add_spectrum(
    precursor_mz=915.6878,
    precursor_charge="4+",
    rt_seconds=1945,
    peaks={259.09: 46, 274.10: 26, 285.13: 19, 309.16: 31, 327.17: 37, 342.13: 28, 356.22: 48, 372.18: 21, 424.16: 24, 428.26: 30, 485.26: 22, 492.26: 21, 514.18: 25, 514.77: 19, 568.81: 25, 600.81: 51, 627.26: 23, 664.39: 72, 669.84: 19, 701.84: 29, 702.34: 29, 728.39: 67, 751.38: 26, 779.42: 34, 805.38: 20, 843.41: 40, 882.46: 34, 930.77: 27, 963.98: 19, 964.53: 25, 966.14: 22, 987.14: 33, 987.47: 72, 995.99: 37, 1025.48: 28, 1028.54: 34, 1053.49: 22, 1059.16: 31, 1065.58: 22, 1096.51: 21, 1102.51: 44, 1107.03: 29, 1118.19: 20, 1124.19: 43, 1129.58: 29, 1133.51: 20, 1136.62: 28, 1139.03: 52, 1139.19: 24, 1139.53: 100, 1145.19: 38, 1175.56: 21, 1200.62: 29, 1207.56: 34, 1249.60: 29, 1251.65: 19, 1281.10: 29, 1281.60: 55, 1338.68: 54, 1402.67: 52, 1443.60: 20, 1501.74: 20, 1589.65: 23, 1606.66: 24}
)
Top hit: LLEETDGIEVFHGNDYPTQVSDATGKDHVM(+15.99)VAR, probability 0.99
Modifications: oxidation on M30; Theoretical neutral mass: 3658.7210 Da; Precursor mass error: +0.3 ppm; Share of listed intensity explained: 80%; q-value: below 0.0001; Taxon: Aliivibrio salmonicida; Stretches of unproven order: G7-V10, G13-N14, Y16-Q19, S21-D22, G25-K26, H28-V29, M30-R33
Annotated peaks: 259.09 internal EE | 274.10 internal TDG | 285.13 internal FH | 309.16 internal PTQ-H2O | 327.17 internal PTQ | 356.22 b3 | 372.18 internal LEE | 424.16 internal HGND | 428.26 y4-CH4SO | 485.26 b4 | 492.26 y4 | 514.77 y9(2+) | 568.81 y11-CH4SO(2+) | 600.81 y11(2+) | 664.39 y6-CH4SO | 669.84 y13-CH4SO(2+) | 701.84 y13(2+) | 702.34 y13(2+) isotope | 728.39 y6 | 751.38 y14(2+) | 779.42 y7-CH4SO | 805.38 y22(3+) | 843.41 y7 | 963.98 y18-CH4SO(2+) | 964.53 y9-CH4SO | 987.14 y27(3+) | 987.47 y18-NH3(2+) | 995.99 y18(2+) | 1025.48 y28(3+) | 1028.54 y9 | 1053.49 y19(2+) | 1059.16 y29(3+) | 1065.58 y10-CH4SO | 1107.03 y21-CH4SO(2+) | 1129.58 y10 | 1136.62 y11-CH4SO | 1139.03 y21(2+) | 1139.53 y21(2+) isotope | 1145.19 y31(3+) | 1175.56 y22-CH4SO(2+) | 1200.62 y11 | 1207.56 y22(2+) | 1251.65 y12-CH4SO | 1281.10 y23(2+) | 1281.60 y23(2+) isotope | 1338.68 y13-CH4SO | 1402.67 y13 | 1501.74 y14

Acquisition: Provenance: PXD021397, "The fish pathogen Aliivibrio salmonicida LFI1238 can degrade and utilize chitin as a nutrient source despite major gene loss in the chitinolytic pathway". The sample was sourced from Aliivibrio salmonicida LFI1238. The peptides come from proteins digested with trypsin. Instrument and fragmentation method: Q Exactive, HCD.